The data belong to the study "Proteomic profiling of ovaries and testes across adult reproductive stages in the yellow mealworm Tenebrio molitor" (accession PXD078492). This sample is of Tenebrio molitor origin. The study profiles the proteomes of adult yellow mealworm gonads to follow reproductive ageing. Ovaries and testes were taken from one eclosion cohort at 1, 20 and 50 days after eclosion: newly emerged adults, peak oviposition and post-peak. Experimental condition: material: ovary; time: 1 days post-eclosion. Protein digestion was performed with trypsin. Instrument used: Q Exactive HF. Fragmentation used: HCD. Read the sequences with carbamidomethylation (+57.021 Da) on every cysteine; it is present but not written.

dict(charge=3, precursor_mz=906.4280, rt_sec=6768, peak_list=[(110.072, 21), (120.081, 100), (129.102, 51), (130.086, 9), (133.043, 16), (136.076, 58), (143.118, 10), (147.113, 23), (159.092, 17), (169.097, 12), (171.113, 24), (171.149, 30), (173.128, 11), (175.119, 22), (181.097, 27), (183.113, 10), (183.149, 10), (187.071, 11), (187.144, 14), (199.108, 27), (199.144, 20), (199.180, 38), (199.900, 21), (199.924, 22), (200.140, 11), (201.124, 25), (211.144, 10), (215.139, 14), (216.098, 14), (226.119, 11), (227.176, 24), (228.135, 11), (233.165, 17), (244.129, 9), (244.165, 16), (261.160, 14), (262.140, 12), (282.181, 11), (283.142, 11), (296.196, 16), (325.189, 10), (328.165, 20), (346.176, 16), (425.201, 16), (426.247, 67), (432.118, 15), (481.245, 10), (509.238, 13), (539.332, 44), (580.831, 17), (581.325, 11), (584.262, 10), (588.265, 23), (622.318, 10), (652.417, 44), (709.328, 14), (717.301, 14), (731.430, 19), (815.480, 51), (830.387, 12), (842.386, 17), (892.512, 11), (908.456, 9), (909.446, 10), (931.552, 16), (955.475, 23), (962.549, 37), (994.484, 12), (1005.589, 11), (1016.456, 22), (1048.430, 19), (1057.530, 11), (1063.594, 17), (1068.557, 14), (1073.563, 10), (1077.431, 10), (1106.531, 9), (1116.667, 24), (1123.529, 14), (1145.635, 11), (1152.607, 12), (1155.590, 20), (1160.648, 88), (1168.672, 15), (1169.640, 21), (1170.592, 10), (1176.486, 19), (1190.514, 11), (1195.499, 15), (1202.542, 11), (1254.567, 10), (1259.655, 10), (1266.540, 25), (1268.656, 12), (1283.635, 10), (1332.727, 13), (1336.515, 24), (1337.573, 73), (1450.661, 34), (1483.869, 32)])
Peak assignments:
* 147.11 = y1 +K
* 262.14 = y2 +D
* 425.20 = y3 +Y
* 588.27 = y4 +Y
* 717.30 = y5 +E
* 830.39 = y6 +L
* 1016.46 = y8 +GE
* 1176.49 = y9 +C
* 1336.52 = y10 +C
* 1202.54 = y20(2+)
* 201.12 = b2 +LS
* 1155.59 = b11
* 1268.66 = b12 +I
* 129.10 = y1-H2O
* 130.09 = y1-NH3
* 244.13 = y2-H2O
* 183.11 = b2-H2O
* 296.20 = b3-H2O
* 173.13 = a2
* 133.04 = immonium C(cam)
* 136.08 = immonium Y
Candidates:
* LSLPSIKDGEDIICCGELEYYDK | very high
PTMs: only the fixed ones
Elemental formula: C118H185N27O42S2
Theoretical neutral mass: 2716.2612 Da
Mass error: +0.4 ppm
Matched intensity: 20%
Cleavages seen: 13 of 22
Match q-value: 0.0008
Source protein: Eukaryotic translation initiation factor 3 subunit D (GEV33_011731, A0A8J6HA73)
Protein positions: 1118-1140
Species: Tenebrio molitor
Measured neutral mass: 2716.262 Da
Residues whose order the peaks leave open: L1-S2, P4-D11, G16-E17